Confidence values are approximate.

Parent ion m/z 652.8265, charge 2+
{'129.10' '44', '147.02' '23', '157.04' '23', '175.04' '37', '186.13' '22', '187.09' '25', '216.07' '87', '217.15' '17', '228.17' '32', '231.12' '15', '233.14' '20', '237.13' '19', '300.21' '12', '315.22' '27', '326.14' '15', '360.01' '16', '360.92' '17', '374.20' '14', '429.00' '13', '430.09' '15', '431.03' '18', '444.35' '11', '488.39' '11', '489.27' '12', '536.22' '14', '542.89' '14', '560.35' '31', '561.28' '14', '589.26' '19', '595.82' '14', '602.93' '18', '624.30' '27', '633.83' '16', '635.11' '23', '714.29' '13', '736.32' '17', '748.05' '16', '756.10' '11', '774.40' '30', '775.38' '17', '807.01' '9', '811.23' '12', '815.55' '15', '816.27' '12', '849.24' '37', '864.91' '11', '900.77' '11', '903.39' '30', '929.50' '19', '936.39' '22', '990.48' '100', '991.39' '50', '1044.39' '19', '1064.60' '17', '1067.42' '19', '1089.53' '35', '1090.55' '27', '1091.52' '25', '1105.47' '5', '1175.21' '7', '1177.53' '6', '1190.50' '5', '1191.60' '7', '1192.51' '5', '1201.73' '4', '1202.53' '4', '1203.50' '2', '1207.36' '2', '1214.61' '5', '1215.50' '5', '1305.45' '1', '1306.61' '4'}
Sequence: TNVSEDVAQSVR (prob. 99%)
PTMs: none
Formula: C52H89N17O22
Theoretical neutral mass: 1303.6368 Da
Mass error: +1.3 ppm
Explained intensity: 40%
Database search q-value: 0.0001
Protein: Triosephosphate isomerase (tpi1.L, A0A1L8FIG2)
Position in protein: 194-205
Order not shown by the fragments: T1-N2, D6-V7, Q9-V11
Annotation: 157.04 -> y1-H2O, 175.04 -> y1, 216.07 -> b2, 315.22 -> b3, 374.20 -> a4, 489.27 -> y4, 560.35 -> y5, 561.28 -> y5 M+1, 774.40 -> y7, 775.38 -> y7 M+1, 816.27 -> b8, 903.39 -> y8, 990.48 -> y9, 991.39 -> y9 M+1, 1089.53 -> y10, 1090.55 -> y10 M+1

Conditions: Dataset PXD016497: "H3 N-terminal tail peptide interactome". Sample organism: Xenopus laevis. Sample conditions: material: egg extract; extract: biotinylated H3.3 N-terminal tail peptide pull-down, streptavidin beads. Proteolysis: trypsin. The fragmentation method was HCD, and the measurements were made on Orbitrap Fusion. MS2 resolution: low (0.5 m/z tolerance).